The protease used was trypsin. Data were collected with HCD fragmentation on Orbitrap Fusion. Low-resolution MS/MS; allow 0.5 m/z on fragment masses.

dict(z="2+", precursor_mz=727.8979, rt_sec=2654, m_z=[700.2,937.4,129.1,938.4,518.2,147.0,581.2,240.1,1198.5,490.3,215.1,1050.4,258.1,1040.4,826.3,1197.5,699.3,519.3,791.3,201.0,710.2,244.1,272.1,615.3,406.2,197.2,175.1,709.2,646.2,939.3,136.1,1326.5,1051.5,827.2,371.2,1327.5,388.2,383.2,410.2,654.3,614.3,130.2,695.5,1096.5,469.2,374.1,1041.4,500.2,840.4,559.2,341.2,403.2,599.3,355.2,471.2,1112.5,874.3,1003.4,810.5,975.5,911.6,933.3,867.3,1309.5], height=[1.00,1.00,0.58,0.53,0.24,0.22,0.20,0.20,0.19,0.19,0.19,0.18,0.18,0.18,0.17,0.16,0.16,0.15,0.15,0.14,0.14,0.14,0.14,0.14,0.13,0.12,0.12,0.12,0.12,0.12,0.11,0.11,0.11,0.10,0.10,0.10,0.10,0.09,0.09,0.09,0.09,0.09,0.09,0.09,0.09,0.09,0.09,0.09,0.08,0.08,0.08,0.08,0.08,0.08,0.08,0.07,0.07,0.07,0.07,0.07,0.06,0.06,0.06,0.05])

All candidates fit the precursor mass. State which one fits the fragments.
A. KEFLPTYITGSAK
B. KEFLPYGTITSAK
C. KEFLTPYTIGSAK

Chosen: B (KEFLPYGTITSAK).

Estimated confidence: confident, 99%
Explained peaks: 129.1 [y1-H2O+], 136.1 [imm Y], 147.0 [y1+], 201.0 [y2-NH3+], 240.1 [b2-H2O+], 258.1 [b2+], 388.2 [y4-H2O+ or b3-NH3+], 406.2 [y4+], 490.3 [a4+], 500.2 [b4-H2O+], 518.2 [b4+], 599.3 [y11++], 615.3 [b5+], 840.4 [y8+], 937.4 [y9+], 938.4 [y9+ M+1], 1050.4 [y10+], 1051.5 [y10+ M+1], 1197.5 [y11+], 1309.5 [y12-NH3+], 1326.5 [y12+], 1327.5 [y12+ M+1]